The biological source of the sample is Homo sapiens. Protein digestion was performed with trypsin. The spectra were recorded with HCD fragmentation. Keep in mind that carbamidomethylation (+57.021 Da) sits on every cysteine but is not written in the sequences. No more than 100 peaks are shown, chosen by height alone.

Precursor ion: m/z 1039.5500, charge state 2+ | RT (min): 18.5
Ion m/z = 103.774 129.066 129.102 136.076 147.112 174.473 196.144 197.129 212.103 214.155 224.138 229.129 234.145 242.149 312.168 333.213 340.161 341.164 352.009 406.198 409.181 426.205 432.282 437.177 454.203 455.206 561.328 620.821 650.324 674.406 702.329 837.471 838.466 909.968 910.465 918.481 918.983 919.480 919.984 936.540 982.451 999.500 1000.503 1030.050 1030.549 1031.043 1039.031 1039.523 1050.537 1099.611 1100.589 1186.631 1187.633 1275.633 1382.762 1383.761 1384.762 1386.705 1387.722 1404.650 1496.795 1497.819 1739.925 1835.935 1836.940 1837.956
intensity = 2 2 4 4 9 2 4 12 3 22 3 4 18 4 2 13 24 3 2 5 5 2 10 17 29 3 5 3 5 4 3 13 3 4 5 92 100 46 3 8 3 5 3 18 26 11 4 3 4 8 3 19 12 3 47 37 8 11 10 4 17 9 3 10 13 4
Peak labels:
129.10,y1-H2O
136.08,imm(Y)
147.11,y1
197.13,int PV
212.10,int NP
214.16,a2
224.14,b2-H2O
234.15,y2
242.15,b2
333.21,y3
340.16,int QNP
341.16,int QNP isotope
406.20,int YLE
426.21,int YVY
432.28,y4
454.20,int PGGQN
455.21,int PGGQN isotope
561.33,y5
674.41,y6
837.47,y7
909.97,y17-NH3^2
910.47,y17-NH3^2 isotope
918.48,y17^2
918.98,y17^2 isotope
919.48,y17^2 2nd isotope
919.98,y17^2 3rd isotope
936.54,y8
1030.05,precursor-H2O^2
1030.55,precursor-NH3^2
1031.04,precursor-NH3^2 isotope
1099.61,y9
1186.63,y10
1187.63,y10 isotope
1382.76,y12
1383.76,y12 isotope
1384.76,y12 2nd isotope
1496.80,y13
1835.94,y17
1836.94,y17 isotope
1837.96,y17 2nd isotope
Shortlist:
- QLPGGQNPVSYVYLEVVSK at M+1 - 90%
Share of listed intensity explained: 85%
From protein: Complement C5 (C5, P01031)
Taxon: Homo sapiens
Precursor neutral mass: 2077.085 Da (M+1 peak)